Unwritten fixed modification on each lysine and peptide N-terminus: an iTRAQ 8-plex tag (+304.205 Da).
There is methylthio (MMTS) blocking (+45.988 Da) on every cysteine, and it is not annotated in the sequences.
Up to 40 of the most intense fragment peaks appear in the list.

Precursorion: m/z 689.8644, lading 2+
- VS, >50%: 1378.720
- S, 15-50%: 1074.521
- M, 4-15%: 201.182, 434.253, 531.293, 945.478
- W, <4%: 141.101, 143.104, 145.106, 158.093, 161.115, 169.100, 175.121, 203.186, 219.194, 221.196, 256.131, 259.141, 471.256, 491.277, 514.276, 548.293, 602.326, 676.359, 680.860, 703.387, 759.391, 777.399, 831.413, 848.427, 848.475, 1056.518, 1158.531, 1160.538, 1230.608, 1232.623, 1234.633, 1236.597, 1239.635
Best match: EGGQTAPASTR (prob. 99%)
PTMs: only the fixed ones; Molecular formula: C49[13C]7H95N18[15N]O21; Calculated monoisotopic mass: 1377.7155 Da; Bond coverage: 8 of 10; Neutral mass: 1377.714 Da; Order not fixed by the main ion series: A8-T10
Ions assigned: 158.093 -> y1-NH3, 175.121 -> y1, 256.131 -> internal PAS, 259.141 -> y2-NH3, 434.253 -> b1, 491.277 -> b2, 531.293 -> y5, 548.293 -> b3, 602.326 -> y6, 676.359 -> b4, 680.860 -> prec-H2O++, 703.387 -> y7, 759.391 -> b5-H2O, 777.399 -> b5, 831.413 -> b6-NH3, 848.427 -> b6, 945.478 -> b7, 1378.720 -> prec

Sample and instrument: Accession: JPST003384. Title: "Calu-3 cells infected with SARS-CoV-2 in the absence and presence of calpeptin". Taxon: Homo sapiens. Conditions of this sample: strain: Calu-3; material: cells. The protein sample was treated with trypsin for digestion. Mass spectrometer: TripleTOF 5600.